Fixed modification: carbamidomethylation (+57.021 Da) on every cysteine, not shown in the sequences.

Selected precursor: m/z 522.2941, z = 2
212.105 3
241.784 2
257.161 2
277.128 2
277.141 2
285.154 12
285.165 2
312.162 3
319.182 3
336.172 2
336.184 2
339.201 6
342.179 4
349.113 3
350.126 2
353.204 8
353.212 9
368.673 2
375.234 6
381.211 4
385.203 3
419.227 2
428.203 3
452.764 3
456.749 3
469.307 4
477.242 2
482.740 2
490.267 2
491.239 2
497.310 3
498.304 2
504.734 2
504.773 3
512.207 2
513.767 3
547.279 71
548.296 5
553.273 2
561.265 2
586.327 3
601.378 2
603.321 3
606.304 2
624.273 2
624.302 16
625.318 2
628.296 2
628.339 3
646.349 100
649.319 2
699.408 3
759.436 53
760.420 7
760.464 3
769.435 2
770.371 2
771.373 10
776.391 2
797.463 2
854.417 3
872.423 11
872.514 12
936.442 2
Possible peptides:
1. GNLLVGDISR | 99%
Elemental formula: C44H78N14O15
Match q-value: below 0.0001
Protein match: Vitamin B12 receptor (CCNA_01826, A0A0H3C7I0)
Taxon: Caulobacter vibrioides
Precursor neutral mass: 1042.574 Da
Fragment annotation: 257.16: a3; 285.15: b3; 375.23: y3; 381.21: b4-NH3; 490.27: y4; 497.31: b5; 547.28: y5; 628.34: y6-H2O; 646.35: y6; 759.44: y7; 872.51: y8

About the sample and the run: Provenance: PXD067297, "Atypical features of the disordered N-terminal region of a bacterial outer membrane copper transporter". Organism(s): Caulobacter vibrioides NA1000. Sample conditions: strain: NA1000; medium: PYE. The protein sample was treated with trypsin for digestion. Which instrument? timsTOF Pro.